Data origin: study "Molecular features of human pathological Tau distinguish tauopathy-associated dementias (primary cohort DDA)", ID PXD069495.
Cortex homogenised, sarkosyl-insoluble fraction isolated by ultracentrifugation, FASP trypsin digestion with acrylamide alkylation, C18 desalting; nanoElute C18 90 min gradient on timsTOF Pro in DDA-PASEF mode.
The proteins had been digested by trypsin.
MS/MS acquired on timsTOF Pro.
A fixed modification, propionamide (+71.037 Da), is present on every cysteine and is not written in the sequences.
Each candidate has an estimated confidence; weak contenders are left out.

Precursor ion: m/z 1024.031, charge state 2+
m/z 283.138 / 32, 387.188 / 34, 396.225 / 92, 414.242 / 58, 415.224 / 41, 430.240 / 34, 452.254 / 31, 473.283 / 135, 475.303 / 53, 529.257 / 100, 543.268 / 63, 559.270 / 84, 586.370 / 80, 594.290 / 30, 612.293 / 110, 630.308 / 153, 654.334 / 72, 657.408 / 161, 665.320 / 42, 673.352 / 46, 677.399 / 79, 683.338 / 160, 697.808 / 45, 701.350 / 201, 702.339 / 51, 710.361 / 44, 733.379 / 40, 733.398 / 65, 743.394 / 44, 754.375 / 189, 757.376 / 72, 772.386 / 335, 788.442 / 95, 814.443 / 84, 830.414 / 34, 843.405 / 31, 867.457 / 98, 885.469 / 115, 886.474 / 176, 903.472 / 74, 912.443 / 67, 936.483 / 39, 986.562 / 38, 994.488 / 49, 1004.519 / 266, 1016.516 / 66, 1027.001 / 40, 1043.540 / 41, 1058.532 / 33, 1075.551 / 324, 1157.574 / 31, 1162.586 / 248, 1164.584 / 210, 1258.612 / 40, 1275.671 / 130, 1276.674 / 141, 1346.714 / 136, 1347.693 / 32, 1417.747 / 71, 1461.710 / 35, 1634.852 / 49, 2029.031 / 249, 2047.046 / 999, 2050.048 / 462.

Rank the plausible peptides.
{"AAASLDTAALSATDMALALNR": "99%"}

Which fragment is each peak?
283.138 (b4-H2O+); 387.188 (internal ASLD); 396.225 (b5-H2O+); 414.242 (b5+); 473.283 (y4+); 529.257 (b6+); 586.370 (y5+); 612.293 (b7-H2O+); 630.308 (b7+); 657.408 (y6+); 673.352 (a8+); 683.338 (b8-H2O+); 701.350 (b8+); 754.375 (b9-H2O+); 772.386 (b9+); 788.442 (y7+); 867.457 (b10-H2O+); 885.469 (b10+); 903.472 (y8+); 1004.519 (y9+); 1043.540 (b12+); 1058.532 (y10-NH3+); 1075.551 (y10+); 1162.586 (y11+); 1275.671 (y12+); 1276.674 (y12+ M+1); 1346.714 (y13+); 1417.747 (y14+); 1461.710 (b16+); 2047.046 (prec+)

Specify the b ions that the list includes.
b5, b6, b7, b8, b9, b10, b12 and b16.

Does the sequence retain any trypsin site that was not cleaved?
Missed sites: 0.